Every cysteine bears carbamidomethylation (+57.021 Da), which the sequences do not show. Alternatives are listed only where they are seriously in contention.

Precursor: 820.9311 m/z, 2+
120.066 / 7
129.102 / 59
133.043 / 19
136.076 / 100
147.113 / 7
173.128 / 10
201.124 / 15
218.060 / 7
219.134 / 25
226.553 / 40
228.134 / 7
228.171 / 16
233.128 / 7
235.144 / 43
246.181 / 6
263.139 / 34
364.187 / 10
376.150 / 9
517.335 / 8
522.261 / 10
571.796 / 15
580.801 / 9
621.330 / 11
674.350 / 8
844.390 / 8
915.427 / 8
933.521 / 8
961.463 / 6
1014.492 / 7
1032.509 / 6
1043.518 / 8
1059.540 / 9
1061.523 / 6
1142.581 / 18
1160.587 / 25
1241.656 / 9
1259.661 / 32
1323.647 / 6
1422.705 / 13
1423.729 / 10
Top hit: VKAPYDGAGSLTVYVT
How sure: probable, 90%
Error: +1.2 ppm; Intensity explained: 62%; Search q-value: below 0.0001; Species: Fervidobacterium pennivorans; Order taken from the database: V1-K2, A3-D6, G7-L11
Assignments:
120.066,y1
219.134,y2
228.171,b2
674.350,b6
1059.540,b11
1160.587,b12
580.801,b12++
1259.661,b13
1422.705,b14
201.124,y2-H2O
364.187,y3-H2O
1142.581,b12-H2O
571.796,b12-H2O++
1241.656,b13-H2O
621.330,b13-H2O++
235.144,internal VY-CO
263.139,internal VY
376.150,internal PYD
136.076,imm. Y

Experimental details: The sample comes from Fervidobacterium pennivorans DSM 9078. Sample conditions: strain: DSM 9078; genome: CP003260. The protease used was trypsin. Note that the instrument was Orbitrap Exploris 480.